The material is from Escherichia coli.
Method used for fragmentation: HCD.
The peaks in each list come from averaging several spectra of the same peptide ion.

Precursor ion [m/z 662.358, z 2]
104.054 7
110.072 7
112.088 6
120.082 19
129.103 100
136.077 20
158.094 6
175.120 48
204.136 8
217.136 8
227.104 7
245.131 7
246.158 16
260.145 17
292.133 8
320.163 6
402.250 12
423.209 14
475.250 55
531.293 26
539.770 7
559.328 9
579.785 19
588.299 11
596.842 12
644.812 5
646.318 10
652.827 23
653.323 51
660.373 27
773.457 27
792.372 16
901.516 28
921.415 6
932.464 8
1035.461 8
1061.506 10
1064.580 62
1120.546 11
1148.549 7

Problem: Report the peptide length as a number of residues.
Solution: It has 11 residues.

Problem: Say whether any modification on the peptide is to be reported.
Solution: None.

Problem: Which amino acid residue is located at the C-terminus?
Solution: R (arginine).

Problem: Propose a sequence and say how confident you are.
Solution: MKYQLTALEAR
Match probability: 99%

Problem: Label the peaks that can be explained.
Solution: immonium M 104.054; immonium R-NH3 112.088; immonium Y 136.077; y1-NH3 158.094; y1 175.120; y2 246.158; b2 260.145; int(YQ) 292.133; b3 423.209; y5 559.328; y10++ 596.842; y6 660.373; y7 773.457; y8 901.516; y9 1064.580

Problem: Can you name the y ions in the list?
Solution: y1, y2, y5, y6, y7, y8, y9 and y10.

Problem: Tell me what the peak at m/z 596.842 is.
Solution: The m/z 596.842 peak is y10++, meaning the last 10 residues (KYQLTALEAR), charge 2+.

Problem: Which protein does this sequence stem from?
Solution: UPF0502 protein YceH (yceH, P29217), residues 1 to 11.

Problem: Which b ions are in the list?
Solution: b2 and b3.